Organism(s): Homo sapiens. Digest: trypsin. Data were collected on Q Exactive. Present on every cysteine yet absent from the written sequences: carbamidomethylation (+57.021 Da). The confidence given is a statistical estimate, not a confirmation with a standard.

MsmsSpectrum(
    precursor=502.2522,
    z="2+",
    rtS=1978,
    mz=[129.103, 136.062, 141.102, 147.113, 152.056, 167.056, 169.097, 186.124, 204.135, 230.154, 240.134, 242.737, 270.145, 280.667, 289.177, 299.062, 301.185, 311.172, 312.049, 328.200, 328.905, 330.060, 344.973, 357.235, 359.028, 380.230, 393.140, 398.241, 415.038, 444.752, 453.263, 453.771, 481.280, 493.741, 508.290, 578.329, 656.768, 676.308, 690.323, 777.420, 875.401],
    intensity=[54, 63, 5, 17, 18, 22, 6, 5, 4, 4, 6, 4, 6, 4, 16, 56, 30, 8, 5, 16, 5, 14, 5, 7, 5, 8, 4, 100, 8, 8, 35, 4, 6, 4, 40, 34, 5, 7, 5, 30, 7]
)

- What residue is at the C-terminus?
  Lysine, written K.

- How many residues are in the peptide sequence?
  The peptide is 10 residues long.

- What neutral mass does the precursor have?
  That works out to 1002.490 Da: (m/z − 1.00728) × 2.

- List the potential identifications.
  KGAAPT(ph)PPGK - confident, 99%

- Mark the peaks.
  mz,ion
398.241,y4
129.103,y1-18
508.290,b6-98
453.263,parent-98^2
578.329,y6-98
777.420,y9-98
301.185,y3
147.113,y1
328.200,b4
311.172,b4-17
380.230,y4-18
875.401,y9
676.308,y6
240.134,b3-17
169.097,b2-17
481.280,y5-98
186.124,b2
493.741,parent-17^2
204.135,y2